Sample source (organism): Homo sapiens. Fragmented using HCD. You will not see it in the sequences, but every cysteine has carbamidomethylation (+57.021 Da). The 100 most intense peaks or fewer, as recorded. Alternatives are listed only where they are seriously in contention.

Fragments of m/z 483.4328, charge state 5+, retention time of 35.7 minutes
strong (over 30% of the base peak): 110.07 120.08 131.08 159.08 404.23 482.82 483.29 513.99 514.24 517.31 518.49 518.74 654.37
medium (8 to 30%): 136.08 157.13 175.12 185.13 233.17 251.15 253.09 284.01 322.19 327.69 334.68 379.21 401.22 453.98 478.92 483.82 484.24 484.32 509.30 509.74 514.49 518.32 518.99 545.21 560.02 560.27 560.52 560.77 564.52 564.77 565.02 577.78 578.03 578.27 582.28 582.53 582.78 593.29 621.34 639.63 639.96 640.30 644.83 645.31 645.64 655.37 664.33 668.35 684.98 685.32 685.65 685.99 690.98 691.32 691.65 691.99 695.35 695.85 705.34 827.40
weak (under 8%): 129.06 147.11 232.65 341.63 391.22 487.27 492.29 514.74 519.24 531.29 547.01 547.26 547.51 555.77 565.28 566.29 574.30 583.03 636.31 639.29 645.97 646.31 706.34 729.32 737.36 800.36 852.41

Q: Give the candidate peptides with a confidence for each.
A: SAAIHDYEHTGTTNNFHIQTR, secure, 99%

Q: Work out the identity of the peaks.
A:
- 175.12: y1 +R
- 404.23: y3 +QT
- 517.31: y4 +I
- 654.37: y5 +H
- 327.69: y5²⁺
- 401.22: y6²⁺ +F
- 644.83: y11²⁺
- 695.35: y12²⁺ +T
- 645.31: y16³⁺
- 690.98: y17³⁺ +H
- 159.08: b2 +SA
- 636.31: y11-NH3²⁺
- 131.08: a2
- 322.19: internal-AIH
- 379.21: internal-HIQ
- 110.07: imm H
- 120.08: imm F
- 136.08: imm Y
- 518.32: y4 M+1
- 655.37: y5 M+1
- 691.32: y17³⁺ M+1
- 691.65: y17³⁺ M+2
- 691.99: y17³⁺ M+3
- 695.85: y12²⁺ M+1

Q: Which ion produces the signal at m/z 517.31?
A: That peak, m/z 517.31, is y4: the last 4 residues (IQTR), charge 1+.

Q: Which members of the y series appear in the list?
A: y1, y3, y4, y5, y6, y11, y12, y16 and y17.

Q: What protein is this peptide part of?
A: Dual specificity calcium/calmodulin-dependent 3',5'-cyclic nucleotide phosphodiesterase 1C (PDE1C, Q14123), residues 264 to 284.

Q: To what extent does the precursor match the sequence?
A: The expected m/z is 483.4314, making the error +2.9 ppm.